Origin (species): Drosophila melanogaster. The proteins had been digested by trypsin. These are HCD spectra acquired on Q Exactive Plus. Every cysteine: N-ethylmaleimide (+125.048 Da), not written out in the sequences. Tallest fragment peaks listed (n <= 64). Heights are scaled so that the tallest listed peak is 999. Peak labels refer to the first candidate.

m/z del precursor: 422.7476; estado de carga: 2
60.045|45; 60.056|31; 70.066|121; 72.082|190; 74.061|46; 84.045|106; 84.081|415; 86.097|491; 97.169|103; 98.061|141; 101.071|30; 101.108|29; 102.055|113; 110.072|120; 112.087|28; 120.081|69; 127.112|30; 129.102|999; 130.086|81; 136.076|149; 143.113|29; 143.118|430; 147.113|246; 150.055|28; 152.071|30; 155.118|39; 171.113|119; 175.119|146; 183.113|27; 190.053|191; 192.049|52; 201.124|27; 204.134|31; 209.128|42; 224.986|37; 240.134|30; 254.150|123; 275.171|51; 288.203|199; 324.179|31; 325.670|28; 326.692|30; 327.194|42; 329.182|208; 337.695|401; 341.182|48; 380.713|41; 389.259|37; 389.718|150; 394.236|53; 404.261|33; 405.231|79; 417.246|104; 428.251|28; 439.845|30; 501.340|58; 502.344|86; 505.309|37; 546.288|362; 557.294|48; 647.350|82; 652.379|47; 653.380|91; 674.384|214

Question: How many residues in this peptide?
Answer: Number of residues: 7.

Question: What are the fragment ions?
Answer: 175.119 y1 | 288.203 y2 | 417.246 y3 | 546.288 y4 | 674.384 y5 | 337.695 y5^2+ | 394.236 y6^2+ | 171.113 b2 | 428.251 b4 | 557.294 b5 | 329.182 y5-NH3^2+ | 143.118 a2 | 84.045 imm(E-H2O) | 84.081 imm(K-NH3) | 86.097 imm(L/I) | 101.108 imm(K) | 102.055 imm(E) | 112.087 imm(R-NH3)

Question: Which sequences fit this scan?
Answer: GLKEEIR
Assignment confidence: 99%

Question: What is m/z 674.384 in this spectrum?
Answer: You are looking at y5 at m/z 674.384, which corresponds to the last 5 residues (KEEIR), charge 1+.